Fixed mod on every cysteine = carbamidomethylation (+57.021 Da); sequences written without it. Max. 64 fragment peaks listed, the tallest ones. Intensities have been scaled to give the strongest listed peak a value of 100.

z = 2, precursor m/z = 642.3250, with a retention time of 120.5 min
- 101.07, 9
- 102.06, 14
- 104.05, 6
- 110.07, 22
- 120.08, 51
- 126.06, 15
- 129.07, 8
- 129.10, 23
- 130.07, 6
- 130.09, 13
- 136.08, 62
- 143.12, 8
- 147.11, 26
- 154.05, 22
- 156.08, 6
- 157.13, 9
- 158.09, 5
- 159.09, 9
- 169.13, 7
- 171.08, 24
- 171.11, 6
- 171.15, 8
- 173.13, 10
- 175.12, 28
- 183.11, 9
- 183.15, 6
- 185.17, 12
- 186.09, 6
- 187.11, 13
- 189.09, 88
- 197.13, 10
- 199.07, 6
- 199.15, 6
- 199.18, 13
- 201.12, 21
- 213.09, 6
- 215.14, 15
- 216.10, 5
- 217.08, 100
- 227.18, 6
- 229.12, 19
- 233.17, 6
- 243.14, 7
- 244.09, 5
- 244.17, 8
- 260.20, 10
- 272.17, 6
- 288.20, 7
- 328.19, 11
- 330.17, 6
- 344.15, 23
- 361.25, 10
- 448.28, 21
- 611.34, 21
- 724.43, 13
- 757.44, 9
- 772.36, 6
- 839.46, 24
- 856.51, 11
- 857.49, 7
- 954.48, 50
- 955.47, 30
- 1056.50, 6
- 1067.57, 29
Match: SQ(deam)IDDLYSTIK [0.99]
Mods: deamidation on Q2 | Precursor error: +4.8 ppm | Bonds covered: 9 of 10 | Residues the ladder does not order: S1-Q2
Fragment assignments: 217.08 b(2), 189.09 a(2), 136.08 Imm-Y, 954.48 y(8), 1067.57 y(9), 147.11 y(1), 839.46 y(7), 344.15 internal IDD, 129.10 y(1)-H2O, 611.34 y(5), 448.28 y(4), 201.12 internal ID-CO, 229.12 internal ID, 215.14 internal TI, 724.43 y(6), 130.09 y(1)-NH3, 197.13 internal TI-H2O, 260.20 y(2), 361.25 y(3), 243.14 internal Q(deam)I, 330.17 b(3), 199.07 b(2)-H2O

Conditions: Sample origin: Homo sapiens. Sample details: method: Q Exactive, LC-MS/MS. The peptides result from digestion with trypsin. MS/MS fragmentation: HCD.